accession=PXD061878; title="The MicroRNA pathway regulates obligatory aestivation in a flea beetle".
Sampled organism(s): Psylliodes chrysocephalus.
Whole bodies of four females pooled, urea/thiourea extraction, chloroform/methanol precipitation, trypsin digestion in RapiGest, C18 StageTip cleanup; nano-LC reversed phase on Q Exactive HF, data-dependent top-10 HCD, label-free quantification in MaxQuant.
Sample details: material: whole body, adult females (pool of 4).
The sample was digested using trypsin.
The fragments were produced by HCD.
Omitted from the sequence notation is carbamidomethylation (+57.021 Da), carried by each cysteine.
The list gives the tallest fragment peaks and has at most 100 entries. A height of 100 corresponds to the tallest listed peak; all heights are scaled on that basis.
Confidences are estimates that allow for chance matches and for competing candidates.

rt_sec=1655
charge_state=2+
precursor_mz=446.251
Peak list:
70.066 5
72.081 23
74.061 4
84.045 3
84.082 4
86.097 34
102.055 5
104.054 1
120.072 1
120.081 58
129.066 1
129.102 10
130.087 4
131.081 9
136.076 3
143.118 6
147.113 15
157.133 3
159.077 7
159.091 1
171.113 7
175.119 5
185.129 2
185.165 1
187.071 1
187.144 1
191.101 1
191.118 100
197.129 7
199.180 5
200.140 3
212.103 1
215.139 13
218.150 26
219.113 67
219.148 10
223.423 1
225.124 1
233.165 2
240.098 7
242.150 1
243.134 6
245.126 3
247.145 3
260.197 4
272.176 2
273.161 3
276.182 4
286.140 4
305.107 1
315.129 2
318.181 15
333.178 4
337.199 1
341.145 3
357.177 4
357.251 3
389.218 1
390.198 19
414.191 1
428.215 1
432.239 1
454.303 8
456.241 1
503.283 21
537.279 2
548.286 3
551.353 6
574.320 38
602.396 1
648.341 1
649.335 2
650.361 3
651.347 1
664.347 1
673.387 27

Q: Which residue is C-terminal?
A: Lysine, K.

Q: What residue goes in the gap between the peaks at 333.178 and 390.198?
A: Between the peaks lies a gap of 57.020, matching glycine (G), for which the residue mass is 57.021.

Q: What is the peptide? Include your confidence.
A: AFVAIGDAK
Match confidence: 99%
Could also be: none

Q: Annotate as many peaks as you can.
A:
ion	m/z
imm(V)	72.081
imm(K-NH3)	84.082
imm(L/I)	86.097
imm(F)	120.081
y(1)-H2O	129.102
y(1)-NH3	130.087
internal VA-CO	143.118
y(1)	147.113
internal AI-CO	157.133
internal DA-CO	159.077
internal VA	171.113
internal AI	185.129
internal DA	187.071
a(2)	191.118
y(2)-H2O	200.140
y(2)	218.150
b(2)	219.113
internal FV-CO	219.148
internal AIG	242.150
internal FV	247.145
internal IGD	286.140
b(3)	318.181
y(3)	333.178
y(7)++	337.199
internal AIGD	357.177
b(4)	389.218
y(4)	390.198
y(5)	503.283
y(6)	574.320
y(7)	673.387

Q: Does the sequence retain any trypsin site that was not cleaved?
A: No.

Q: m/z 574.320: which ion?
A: The identity of the m/z 574.320 peak is y(6): the last 6 residues (AIGDAK), charge 1+.